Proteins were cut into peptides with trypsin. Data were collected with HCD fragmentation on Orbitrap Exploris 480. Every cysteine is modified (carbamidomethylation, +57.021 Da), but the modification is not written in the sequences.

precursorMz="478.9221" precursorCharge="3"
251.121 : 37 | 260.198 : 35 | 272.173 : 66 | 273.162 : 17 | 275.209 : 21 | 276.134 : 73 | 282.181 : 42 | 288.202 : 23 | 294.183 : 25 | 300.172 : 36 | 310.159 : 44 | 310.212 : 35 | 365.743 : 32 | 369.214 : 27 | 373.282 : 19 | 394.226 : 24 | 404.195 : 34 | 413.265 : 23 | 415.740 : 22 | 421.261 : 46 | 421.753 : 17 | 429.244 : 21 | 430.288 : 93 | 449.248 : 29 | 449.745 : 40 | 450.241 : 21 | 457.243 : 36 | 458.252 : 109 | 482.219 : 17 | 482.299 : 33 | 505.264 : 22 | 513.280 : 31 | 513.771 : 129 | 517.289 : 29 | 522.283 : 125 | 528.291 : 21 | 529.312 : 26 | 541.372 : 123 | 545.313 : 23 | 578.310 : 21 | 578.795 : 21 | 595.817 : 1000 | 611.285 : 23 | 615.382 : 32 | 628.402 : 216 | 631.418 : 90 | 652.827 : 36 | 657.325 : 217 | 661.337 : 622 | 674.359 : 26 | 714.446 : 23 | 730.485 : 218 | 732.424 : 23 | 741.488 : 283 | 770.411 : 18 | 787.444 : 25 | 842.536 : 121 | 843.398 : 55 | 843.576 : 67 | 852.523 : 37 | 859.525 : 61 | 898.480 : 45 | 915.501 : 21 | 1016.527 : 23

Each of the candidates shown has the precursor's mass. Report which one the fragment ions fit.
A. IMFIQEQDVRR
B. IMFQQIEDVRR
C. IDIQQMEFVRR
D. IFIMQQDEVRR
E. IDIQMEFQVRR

Option B, IMFQQIEDVRR.

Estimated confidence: very strong, 99%
Fragment annotation: 273.162 -> y4(2+), 276.134 -> internal FQ, 394.226 -> y6(2+), 404.195 -> internal FQQ, 413.265 -> y3-17, 430.288 -> y3, 449.248 -> y7-18(2+), 449.745 -> y7-17(2+), 458.252 -> y7(2+), 513.280 -> y8-18(2+), 513.771 -> y8-17(2+), 522.283 -> y8(2+), 528.291 -> y4-17, 545.313 -> y4, 595.817 -> y9(2+), 652.827 -> y10-17(2+), 657.325 -> y5-17, 661.337 -> y10(2+), 674.359 -> y5, 770.411 -> y6-17, 787.444 -> y6, 898.480 -> y7-17, 915.501 -> y7